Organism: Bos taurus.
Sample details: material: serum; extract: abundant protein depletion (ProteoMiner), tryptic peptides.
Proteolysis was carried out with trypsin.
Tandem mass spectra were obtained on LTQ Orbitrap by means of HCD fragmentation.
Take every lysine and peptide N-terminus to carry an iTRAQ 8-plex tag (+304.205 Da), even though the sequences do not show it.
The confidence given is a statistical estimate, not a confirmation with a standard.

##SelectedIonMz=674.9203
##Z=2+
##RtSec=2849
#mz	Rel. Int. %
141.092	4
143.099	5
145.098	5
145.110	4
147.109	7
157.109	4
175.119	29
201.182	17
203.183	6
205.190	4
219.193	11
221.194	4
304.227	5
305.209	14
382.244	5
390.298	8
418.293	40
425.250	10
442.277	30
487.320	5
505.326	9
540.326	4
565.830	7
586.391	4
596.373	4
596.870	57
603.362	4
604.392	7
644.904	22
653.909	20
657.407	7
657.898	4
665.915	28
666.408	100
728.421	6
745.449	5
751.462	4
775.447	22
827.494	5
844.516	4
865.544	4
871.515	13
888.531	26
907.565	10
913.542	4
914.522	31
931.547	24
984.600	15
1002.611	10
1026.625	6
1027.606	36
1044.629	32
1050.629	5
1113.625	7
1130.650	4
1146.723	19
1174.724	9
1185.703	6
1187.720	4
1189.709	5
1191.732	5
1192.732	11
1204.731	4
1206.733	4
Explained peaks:
666.408  parent-NH3++
418.293  b1
914.522  y8-NH3
442.277  y4
175.119  y1
665.915  parent-H2O++
931.547  y8
1146.723  a8
425.250  y4-NH3
907.565  b5
505.326  b2
1174.724  b8
390.298  a1
604.392  b3
728.421  y6-NH3
487.320  b2-H2O
827.494  y7-NH3
745.449  y6
913.542  y8-H2O
751.462  b4
844.516  y7
157.109  y1-H2O
586.391  b3-H2O
Suggested sequence: ISVFRPGLR [99%]
Modifications: only the fixed ones | Chemical formula: C55[13C]7H105N18[15N]O14 | Calculated mass: 1347.8294 Da | Precursor error: -2.5 ppm | Cleavages seen: 6 of 8 | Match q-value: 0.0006 | Taxon: Bos taurus | Observed mass: 1347.826 Da | Residues the ladder does not order: P6-L8